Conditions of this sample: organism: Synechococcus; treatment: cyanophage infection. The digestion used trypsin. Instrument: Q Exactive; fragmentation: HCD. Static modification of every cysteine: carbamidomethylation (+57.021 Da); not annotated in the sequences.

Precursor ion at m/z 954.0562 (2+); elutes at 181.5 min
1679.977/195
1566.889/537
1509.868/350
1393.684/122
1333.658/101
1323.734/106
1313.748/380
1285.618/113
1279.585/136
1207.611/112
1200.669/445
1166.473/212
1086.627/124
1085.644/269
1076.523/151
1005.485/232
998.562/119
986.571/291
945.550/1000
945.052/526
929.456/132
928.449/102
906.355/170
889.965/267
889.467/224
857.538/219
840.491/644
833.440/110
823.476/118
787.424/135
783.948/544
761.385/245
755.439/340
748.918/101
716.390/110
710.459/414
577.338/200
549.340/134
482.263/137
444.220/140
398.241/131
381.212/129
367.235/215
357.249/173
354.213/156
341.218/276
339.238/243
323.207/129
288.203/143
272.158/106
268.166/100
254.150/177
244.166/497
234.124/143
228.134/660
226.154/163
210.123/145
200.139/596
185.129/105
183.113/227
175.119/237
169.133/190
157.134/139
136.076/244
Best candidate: QVIGPVLDVEFPAGKLPK - 0.99
Elemental formula: C90H147N21O24 | Calculated mass: 1906.0928 Da | Precursor error: +2.7 ppm | Precursor neutral mass: 1906.098 Da | Order not fixed by the main ion series: Q1-V2, P5-V6, E10-F11, P12-K15, P17-K18
Fragment ions:
parent-NH3++ 945.55
b2 228.13
y16++ 840.49
a2 200.14
y15++ 783.95
y15 1566.89
parent-H2O++ 945.05
y2 244.17
y11 1200.67
y7 710.46
y12 1313.75
y14 1509.87
y14++ 755.44
y9 986.57
b3 341.22
y10 1085.64
y3-H2O 339.24
int. VIGP 367.24
b6-NH3 577.34
y16 1679.98
int. GPV 254.15
y3 357.25
y2-H2O 226.15
int. PAGK 354.21
b2-H2O 210.12
b4 398.24
b4-NH3 381.21
b3-H2O 323.21
b16-H2O++ 823.48
int. IGP 268.17